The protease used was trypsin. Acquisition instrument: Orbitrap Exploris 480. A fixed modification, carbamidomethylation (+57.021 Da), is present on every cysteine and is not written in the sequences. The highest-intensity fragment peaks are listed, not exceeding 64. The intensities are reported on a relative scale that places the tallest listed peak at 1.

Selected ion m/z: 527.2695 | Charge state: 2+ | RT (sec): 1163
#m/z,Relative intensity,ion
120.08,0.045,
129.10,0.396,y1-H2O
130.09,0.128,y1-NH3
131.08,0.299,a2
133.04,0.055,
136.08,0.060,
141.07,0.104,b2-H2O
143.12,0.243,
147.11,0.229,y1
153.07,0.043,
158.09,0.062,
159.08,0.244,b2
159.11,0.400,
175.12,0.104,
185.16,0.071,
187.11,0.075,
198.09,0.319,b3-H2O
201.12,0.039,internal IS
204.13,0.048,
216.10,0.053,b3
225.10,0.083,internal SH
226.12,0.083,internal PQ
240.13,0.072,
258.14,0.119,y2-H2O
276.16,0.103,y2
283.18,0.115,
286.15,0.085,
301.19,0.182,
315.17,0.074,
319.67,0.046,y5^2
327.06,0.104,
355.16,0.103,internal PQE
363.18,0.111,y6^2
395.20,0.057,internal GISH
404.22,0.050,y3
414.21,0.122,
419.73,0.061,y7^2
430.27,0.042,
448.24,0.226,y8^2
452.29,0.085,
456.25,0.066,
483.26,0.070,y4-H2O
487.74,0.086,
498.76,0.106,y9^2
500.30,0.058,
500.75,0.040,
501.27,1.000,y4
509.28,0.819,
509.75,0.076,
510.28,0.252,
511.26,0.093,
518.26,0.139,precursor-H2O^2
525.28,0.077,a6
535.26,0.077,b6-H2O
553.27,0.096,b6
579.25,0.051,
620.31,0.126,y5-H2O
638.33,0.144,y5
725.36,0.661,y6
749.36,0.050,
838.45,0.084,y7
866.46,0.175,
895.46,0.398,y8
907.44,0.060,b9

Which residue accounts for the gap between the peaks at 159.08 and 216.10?
gap=57.02; residue=glycine (G); residue mass=57.02

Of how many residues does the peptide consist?
Number of residues: 10.

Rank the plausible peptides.
GTGISHPQEK (confident)

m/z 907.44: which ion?
m/z 907.44 is identified as b9, representing the first 9 residues (GTGISHPQE), charge 1+.

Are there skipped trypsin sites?
Zero.